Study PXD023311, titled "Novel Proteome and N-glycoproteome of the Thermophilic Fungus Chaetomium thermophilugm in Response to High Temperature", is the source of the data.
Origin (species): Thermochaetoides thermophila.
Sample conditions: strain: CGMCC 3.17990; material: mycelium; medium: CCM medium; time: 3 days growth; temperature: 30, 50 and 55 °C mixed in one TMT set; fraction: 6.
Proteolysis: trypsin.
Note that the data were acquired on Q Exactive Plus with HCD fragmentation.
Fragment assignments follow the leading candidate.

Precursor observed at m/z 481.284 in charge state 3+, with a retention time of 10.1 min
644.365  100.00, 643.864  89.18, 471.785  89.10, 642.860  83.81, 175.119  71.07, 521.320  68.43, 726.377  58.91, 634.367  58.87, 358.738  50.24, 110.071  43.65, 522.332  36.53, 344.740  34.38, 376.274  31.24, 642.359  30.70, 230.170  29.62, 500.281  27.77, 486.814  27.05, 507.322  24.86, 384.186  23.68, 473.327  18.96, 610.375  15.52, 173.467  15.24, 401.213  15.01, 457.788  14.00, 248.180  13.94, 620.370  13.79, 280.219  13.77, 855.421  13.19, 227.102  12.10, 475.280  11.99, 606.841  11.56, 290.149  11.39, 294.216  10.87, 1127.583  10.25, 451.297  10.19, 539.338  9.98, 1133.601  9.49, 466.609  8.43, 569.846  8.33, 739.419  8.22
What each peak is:
471.785: b4++
175.119: y1+
521.320: b5++
726.377: y6+
634.367: b7++
358.738: b2++
230.170: intact tag
500.281: y4+
384.186: y3-NH3+
401.213: y3+
855.421: y7+
227.102: EP internal
475.280: prec-H2O+++
294.216: b1++
569.846: b6++
What it could be:
* (tmt)-K(tmt)EPEVPER (0.99)
PTMs: a TMT 6/10/11-plex tag on the N-terminus and a TMT 6/10/11-plex tag on K1; Molecular formula: C58[13C]8H110N14[15N]2O19; Theoretical neutral mass: 1440.8342 Da; Explained intensity: 44%; Bond coverage: 6 of 7; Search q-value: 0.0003; Organism: Chaetomium thermophilum; Residues the ladder does not order: P3-E4